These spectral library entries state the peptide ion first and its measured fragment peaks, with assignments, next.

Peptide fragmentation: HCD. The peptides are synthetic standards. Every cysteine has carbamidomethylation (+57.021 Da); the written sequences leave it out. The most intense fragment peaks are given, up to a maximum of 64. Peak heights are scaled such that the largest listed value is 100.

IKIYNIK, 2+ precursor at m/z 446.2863
102.055 2
110.071 6
112.086 4
120.081 10
129.102 100 y1-H2O
130.065 2
130.087 12 y1-NH3
136.076 11 Y immonium
143.117 3
147.113 16 y1
158.092 2
175.119 15
178.204 2
194.075 2
197.165 4
199.179 7
200.140 4
201.123 2
215.139 2
217.135 3
222.120 2
230.149 2
240.134 2
242.186 6 b2
249.159 5
260.197 8 y2
270.183 2
276.137 2
276.171 3
277.154 8
278.113 12
279.182 2
288.202 2
294.147 3
301.685 2
333.686 2
357.214 4 y3-NH3
374.239 9 y3
375.642 2
381.230 4 y6-NH3 2+
389.745 4 y6 2+
391.197 20 IYN internal
407.199 2
413.736 2
476.290 3
502.264 5
504.287 2
508.766 2
520.276 3 y4-NH3
537.302 14 y4
602.368 3
604.385 3
615.352 3 b5-NH3
616.342 3
632.366 2
633.358 3 y5-NH3
650.387 18 y5
651.383 7
666.368 4
687.231 2
761.452 2 y6-NH3
778.484 8 y6
779.474 3
824.613 2
Match probability: 0.99

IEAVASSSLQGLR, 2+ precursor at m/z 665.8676
110.071 12
120.080 9
129.102 8
136.075 7
143.118 17
157.133 15
169.133 100
169.150 5
171.112 10
173.128 8
175.118 36 y1
178.222 6
185.090 6
185.128 9
197.127 26
199.107 7
201.086 8
201.123 9
215.138 35 a2
217.081 7
227.102 9
231.097 8
235.091 6
235.118 10
242.149 8 AVA internal
243.133 72 b2
244.091 6
253.129 5
282.143 6 EAV-H2O internal
284.159 10
300.154 5 EAV internal
314.169 44 b3
345.225 7 y3
371.191 7 EAVA internal
385.244 6
387.271 19
470.276 6
502.291 6
631.338 8
642.354 21
661.323 5
673.393 7 y6
741.428 6
744.398 6
760.421 25 y7
806.385 7
847.463 55 y8
873.464 16
900.494 6 y9-H2O
905.448 10
918.499 81 y9
960.501 21
975.535 12
1016.478 6
1017.571 20 y10
1029.516 6
1033.528 6
1047.529 20
1088.606 42 y11
1089.596 9
1116.549 8
1134.558 89
1217.628 10 y12
1233.627 21
Match probability: 0.99

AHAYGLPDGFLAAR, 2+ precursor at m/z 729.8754
110.071 9 H immonium
120.080 3 F immonium
136.075 3 Y immonium
136.086 4
164.081 2
166.061 8
175.118 10 y1
181.108 19 a2
187.071 2
192.076 21
201.123 2
209.102 100 b2
215.137 2
229.092 2
235.107 2 AY internal
237.097 2
244.165 3
246.155 2 y2
262.128 6 b3-H2O
277.163 2
280.139 62 b3
292.128 4 AYG internal
300.128 2
317.191 2 y3
348.203 2
354.152 2
355.121 2
372.166 2 HAY internal
400.160 3
415.204 5
430.279 2 y4
443.197 6
457.181 3
460.255 2
465.188 2
472.231 2 a5
500.223 12 b5
502.258 2
514.273 2
542.270 3
550.273 2
568.287 2
578.267 2
585.313 11 a6
601.301 2
613.307 19 b6
634.364 45 y6
685.347 2 y13-H2O 2+
694.359 11 y13 2+
699.346 3
712.355 11
749.392 3 y7
786.401 2
829.422 3 y8-NH3
846.444 77 y8
959.525 11 y9
973.471 2
999.559 2
1016.548 44 y10
1036.490 2
1116.574 3
1179.612 59 y11
1250.649 75 y12
1260.611 2
Match probability: 0.99